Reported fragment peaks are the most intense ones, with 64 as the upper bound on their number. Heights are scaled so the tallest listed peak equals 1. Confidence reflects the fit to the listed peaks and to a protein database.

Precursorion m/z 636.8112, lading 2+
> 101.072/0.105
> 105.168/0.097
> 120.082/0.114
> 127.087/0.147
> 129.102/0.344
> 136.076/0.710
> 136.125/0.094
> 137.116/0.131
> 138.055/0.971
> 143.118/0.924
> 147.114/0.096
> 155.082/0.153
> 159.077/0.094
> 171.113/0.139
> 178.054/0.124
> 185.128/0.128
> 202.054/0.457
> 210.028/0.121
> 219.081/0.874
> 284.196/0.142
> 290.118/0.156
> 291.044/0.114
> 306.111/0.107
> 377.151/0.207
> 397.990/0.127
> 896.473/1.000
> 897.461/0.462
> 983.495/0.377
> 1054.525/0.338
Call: AM(ox)ASPESGLEVR(+10)
Estimated probability: 80%
Also possible: another sequence or form (prob. 20%)
Measured neutral mass: 1271.608 Da
Fragment annotation:
mz,ion
155.082,b2-CH4SO
185.128,y1
219.081,b2
284.196,y2
290.118,b3
306.111,M(ox)AS internal
377.151,b4
896.473,y8

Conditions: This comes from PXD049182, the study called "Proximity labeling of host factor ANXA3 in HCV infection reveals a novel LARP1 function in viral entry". The sample: organism: Homo sapiens; hepatitis C virus; strain: Huh7.5; material: cell lysate streptavidin pull-down; extract: biotinylated proteins, streptavidin enrichment, in-gel trypsin digest. Proteolytic enzyme: trypsin. Data were collected with HCD fragmentation on Q Exactive.